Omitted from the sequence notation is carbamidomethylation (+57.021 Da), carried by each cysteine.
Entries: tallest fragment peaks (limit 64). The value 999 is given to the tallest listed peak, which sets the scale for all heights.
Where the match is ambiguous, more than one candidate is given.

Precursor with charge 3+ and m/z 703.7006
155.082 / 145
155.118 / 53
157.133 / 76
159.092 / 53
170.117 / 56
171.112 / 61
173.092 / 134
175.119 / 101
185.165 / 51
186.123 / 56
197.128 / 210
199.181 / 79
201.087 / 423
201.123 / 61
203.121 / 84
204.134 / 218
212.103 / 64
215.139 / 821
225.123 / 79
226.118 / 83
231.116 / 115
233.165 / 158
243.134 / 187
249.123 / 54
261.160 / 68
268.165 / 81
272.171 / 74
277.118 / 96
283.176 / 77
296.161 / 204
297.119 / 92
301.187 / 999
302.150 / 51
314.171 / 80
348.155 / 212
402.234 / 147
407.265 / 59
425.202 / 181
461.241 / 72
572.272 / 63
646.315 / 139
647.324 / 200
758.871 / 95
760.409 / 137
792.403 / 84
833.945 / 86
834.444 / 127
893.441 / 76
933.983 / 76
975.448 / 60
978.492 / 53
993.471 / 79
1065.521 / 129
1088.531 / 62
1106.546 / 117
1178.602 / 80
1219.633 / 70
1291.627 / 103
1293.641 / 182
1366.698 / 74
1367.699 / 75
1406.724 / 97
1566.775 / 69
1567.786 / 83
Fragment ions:
155.08 internal-PG
171.11 internal-LG
173.09 internal-AE-CO
186.12 y2-H2O
201.09 internal-AE
204.13 y2
215.14 a2
225.12 b2-H2O
233.17 internal-FI-CO
243.13 b2
249.12 internal-EF-CO
261.16 internal-FI
277.12 internal-EF
283.18 y3-H2O
296.16 b3-H2O
301.19 y3
314.17 b3
348.16 internal-AEF
402.23 y4
425.20 b4-H2O
461.24 internal-IAEF
572.27 b5-H2O
647.32 y12++
760.41 y14++
833.95 y15++
834.44 y15++ iso1
933.98 y17++
1293.64 y12
1406.72 y13
Match: EIAEFILGDTDRSFLTPGK, probability 0.99
Chemical formula: C95H149N23O31
Error: +0.5 ppm
Share of listed intensity explained: 65%
Backbone bonds with an ion: 9 of 18
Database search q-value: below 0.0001
From protein: Acyl-[acyl-carrier-protein]--UDP-N-acetylglucosamine O-acyltransferase (lpxA, Q5LSU3)
Residues: 243-261
Protein's organism: Ruegeria pomeroyi
Order not shown by the fragments: E1-I2, G8-L15, G18-K19

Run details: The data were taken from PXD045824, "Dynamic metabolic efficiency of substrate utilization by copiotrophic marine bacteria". The study's record names Alteromonas macleodii and Ruegeria pomeroyi DSS-3. Experimental condition: strain: DSS-3; material: cells; medium: glucose + acetate. The protein sample was treated with trypsin for digestion. Spectrometer: Orbitrap Fusion.